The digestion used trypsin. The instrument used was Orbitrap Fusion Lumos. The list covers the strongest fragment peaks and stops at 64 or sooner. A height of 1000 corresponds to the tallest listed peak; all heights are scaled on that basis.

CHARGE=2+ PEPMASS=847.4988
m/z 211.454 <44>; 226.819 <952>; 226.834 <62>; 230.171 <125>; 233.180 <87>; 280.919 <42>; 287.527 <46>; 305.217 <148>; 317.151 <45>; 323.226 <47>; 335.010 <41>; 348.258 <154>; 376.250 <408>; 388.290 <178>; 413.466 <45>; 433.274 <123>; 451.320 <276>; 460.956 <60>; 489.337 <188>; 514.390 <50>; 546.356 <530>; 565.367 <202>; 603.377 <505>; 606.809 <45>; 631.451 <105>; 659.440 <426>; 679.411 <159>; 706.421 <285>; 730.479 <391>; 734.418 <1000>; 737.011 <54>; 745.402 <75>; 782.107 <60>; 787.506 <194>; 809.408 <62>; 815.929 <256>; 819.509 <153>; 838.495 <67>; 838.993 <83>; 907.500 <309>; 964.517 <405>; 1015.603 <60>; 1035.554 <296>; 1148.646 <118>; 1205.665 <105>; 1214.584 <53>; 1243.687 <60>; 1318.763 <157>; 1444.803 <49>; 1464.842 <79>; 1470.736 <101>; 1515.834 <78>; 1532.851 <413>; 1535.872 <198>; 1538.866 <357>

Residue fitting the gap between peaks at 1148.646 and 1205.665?
That is a gap of 57.019, so it matches glycine (G) (residue mass 57.021).

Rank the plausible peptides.
(tmtpro)-ALGLAGPMNNK(tmtpro) (confident)

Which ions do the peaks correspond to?
546.356 -> b(3)+; 659.440 -> b(4)+; 376.250 -> b(1)+; 964.517 -> y(6)+; 730.479 -> b(5)+; 907.500 -> y(5)+; 1035.554 -> y(7)+; 451.320 -> y(1)+; 565.367 -> y(2)+; 787.506 -> b(6)+; 489.337 -> b(2)+; 679.411 -> y(3)+; 1318.763 -> y(10)+; 348.258 -> a(1)+; 305.217 -> tag ion; 1148.646 -> y(8)+; 631.451 -> a(4)+; 1205.665 -> y(9)+; 838.993 -> p-NH3++; 838.495 -> p-H2O++; 1015.603 -> b(8)+; 1243.687 -> b(10)+

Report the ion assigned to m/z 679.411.
At m/z 679.411: y(3)+, corresponding to the last 3 residues (NNK), charge 1+.

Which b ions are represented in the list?
b1, b2, b3, b4, b5, b6, b8 and b10.